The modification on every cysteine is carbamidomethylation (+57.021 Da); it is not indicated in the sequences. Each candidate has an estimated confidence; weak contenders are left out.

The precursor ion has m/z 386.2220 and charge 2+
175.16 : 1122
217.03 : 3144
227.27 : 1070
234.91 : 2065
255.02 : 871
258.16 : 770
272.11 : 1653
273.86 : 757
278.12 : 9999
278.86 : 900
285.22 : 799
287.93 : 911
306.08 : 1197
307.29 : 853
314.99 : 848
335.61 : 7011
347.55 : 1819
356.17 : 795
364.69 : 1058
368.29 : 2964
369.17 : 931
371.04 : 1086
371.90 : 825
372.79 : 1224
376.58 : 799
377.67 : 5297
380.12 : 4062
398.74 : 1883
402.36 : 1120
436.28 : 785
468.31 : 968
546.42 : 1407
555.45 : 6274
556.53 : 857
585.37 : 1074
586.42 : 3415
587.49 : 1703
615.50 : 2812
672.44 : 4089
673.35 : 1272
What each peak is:
  175.16 y1
  672.44 y6
  368.29 y3-NH3
  272.11 y2 or a3
  377.67 prec-H2O 2+
  673.35 y6 13C
Sequence: [Acetyl]-GISSLPR [65%]
Observed mass: 770.429 Da

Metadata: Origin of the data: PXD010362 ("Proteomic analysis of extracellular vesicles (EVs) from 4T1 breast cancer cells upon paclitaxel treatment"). The sample derives from Mus musculus. Recorded for this sample: strain: 4T1; material: extracellular vesicles; treatment: vehicle (cremophor); time: 72 h; medium: EV-depleted medium with 5% FBS. For these measurements the instrument was LTQ Orbitrap Elite. MS2 resolution: low (0.5 m/z tolerance).